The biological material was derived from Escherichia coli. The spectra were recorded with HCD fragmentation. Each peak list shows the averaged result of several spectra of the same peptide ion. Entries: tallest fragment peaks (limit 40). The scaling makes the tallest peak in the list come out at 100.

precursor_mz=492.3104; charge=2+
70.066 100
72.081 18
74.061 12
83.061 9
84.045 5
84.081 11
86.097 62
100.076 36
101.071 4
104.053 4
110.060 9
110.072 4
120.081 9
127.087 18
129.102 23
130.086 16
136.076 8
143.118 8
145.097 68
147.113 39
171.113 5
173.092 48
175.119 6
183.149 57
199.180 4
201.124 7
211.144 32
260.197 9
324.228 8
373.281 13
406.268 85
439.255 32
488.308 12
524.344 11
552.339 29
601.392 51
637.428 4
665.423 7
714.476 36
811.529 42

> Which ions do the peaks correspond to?
y1 +K 147.113, y2 +I 260.197, y3 +L 373.281, y4 +D 488.308, y5 +L 601.392, y6 +L 714.476, y7 +P 811.529, y7^2 406.268, b2 +AT 173.092, y1-H2O 129.102, y1-NH3 130.086, a2 145.097, int PL-CO 183.149, int PL 211.144, int PLL 324.228, int PLLD 439.255, int PLLDL 552.339, int PLLDLI 665.423, imm(P) 70.066, imm(T) 74.061, imm(K-NH3) 84.081, imm(L/I) 86.097

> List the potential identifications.
ATPLLDLIK (prob. 0.99)

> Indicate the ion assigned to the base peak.
The ion imm(P) gives the peak at m/z 70.066; it corresponds to the immonium ion of proline.